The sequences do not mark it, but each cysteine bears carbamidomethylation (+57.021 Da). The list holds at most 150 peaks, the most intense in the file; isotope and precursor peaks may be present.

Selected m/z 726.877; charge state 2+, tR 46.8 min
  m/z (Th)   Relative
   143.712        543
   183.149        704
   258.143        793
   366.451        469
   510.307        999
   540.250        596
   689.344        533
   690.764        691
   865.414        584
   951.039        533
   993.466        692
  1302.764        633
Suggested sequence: YRGYPIDQLAEK (90%)
Modified residues: none
Intensity explained: 34%
Neutral mass: 1451.739 Da
Order not fixed by the main ion series: Y1-Y4, P5-D7, L9-K12
Interpreted peaks:
258.143: y2-H2O+
993.466: b8+
540.250: b4+
865.414: b7+

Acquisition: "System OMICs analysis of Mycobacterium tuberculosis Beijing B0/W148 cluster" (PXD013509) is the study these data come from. Taxonomy: Mycobacterium tuberculosis. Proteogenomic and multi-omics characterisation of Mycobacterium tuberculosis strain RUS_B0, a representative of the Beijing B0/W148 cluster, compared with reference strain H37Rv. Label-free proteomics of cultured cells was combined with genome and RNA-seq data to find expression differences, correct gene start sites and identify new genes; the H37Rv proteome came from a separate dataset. Experimental condition: material: cells; medium: Middlebrook 7H9 with OADC; extract: whole-cell lysate, in-gel trypsin digest. Digestion protease: trypsin. Recorded on Q Exactive.